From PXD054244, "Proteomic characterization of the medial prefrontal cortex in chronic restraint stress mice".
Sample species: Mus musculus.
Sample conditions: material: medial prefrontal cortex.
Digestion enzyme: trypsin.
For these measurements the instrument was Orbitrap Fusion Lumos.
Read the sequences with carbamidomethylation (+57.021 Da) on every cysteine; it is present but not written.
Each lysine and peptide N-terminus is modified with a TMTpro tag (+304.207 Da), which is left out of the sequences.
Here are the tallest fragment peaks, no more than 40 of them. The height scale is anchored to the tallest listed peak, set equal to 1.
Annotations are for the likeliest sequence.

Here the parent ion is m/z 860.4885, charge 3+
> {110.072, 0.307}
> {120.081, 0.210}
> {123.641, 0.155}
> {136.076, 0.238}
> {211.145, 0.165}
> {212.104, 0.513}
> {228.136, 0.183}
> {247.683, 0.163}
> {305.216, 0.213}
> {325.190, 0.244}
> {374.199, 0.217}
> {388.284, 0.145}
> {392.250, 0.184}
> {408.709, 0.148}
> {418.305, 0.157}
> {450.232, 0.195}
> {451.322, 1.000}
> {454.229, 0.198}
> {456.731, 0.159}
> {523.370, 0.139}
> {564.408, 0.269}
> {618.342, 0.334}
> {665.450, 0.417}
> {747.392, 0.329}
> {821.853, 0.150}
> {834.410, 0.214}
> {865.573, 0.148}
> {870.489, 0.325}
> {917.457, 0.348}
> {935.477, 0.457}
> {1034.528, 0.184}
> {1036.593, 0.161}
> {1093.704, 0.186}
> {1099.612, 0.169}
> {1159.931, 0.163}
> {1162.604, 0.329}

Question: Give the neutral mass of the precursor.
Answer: From (m/z − 1.00728) × 3 we get 2578.444 Da.

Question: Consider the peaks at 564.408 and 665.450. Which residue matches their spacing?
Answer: A residue mass of 101.048, that of threonine (T), matches the observed gap of 101.042.

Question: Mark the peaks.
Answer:
* 451.322 = y1+ +K
* 564.408 = y2+ +L
* 665.450 = y3+ +T
* 865.573 = y5+ +SL
* 392.250 = b1+ +S
* 618.342 = b3+ +PE
* 747.392 = b4+ +E
* 834.410 = b5+ +S
* 935.477 = b6+ +T
* 1034.528 = b7+ +V
* 1162.604 = b8+ +Q
* 917.457 = b6-H2O+
* 212.104 = internal PN
* 228.136 = internal VQ
* 325.190 = internal QVP
* 454.229 = internal PNLE
* 305.216 = tag ion

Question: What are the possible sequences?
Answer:
1. SPEESTVQVPNLESLTLK [99%]

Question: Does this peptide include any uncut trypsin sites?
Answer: None.